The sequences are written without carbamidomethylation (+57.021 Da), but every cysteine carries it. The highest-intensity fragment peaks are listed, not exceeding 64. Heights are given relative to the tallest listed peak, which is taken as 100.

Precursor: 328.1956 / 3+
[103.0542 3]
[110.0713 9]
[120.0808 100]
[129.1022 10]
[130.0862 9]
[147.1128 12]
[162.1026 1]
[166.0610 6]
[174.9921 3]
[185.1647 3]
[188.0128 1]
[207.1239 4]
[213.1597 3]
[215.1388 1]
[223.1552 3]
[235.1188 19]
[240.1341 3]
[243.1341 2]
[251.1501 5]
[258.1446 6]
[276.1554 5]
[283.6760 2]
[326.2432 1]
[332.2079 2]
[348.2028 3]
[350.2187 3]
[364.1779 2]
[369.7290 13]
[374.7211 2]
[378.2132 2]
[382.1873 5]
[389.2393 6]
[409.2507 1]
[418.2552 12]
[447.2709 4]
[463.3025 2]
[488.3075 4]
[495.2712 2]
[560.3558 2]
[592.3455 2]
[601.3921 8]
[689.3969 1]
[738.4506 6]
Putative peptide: FPHLVLEK, secure
Chemical formula: C48H75N11O11; Calculated monoisotopic mass: 981.5648 Da; Precursor error: +0.2 ppm; Cleavages seen: 7 of 7; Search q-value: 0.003; From protein: Serine-protein kinase ATM (ATM, Q13315); Peptide ends: one end was not made by the enzyme; Stretches of unproven order: none
Ions assigned: 110.0713: imm. H; 120.0808: imm. F; 129.1022: y1-H2O; 130.0862: y1-NH3; 147.1128: y1; 185.1647: internal-LV-CO; 207.1239: internal-PH-CO; 213.1597: internal-LV; 215.1388: internal-LE-CO; 223.1552: internal-HL-CO; 235.1188: internal-PH; 243.1341: internal-LE; 251.1501: internal-HL; 258.1446: y2-H2O; 276.1554: y2; 326.2432: internal-LVL; 348.2028: internal-PHL; 350.2187: internal-HLV; 364.1779: b3-H2O; 369.7290: y6^2; 382.1873: b3; 389.2393: y3; 409.2507: y7-H2O^2; 418.2552: y7^2; 447.2709: internal-PHLV; 463.3025: internal-HLVL; 488.3075: y4; 495.2712: b4; 560.3558: internal-PHLVL; 601.3921: y5; 689.3969: internal-PHLVLE; 738.4506: y6

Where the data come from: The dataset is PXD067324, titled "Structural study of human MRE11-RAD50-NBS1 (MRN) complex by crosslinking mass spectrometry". Organism: Homo sapiens. Recorded for this sample: material: purified recombinant MRN complex with ATM and DNA; strain: Expi293F (expression host); treatment: BS3 crosslinking with 80 bp dsDNA, ATP and ATM; extract: in-gel trypsin digest. Digestion protease: trypsin. MS/MS acquired on Orbitrap Exploris 480. Fragments with a clear isotope pattern were recalculated as singly charged ions.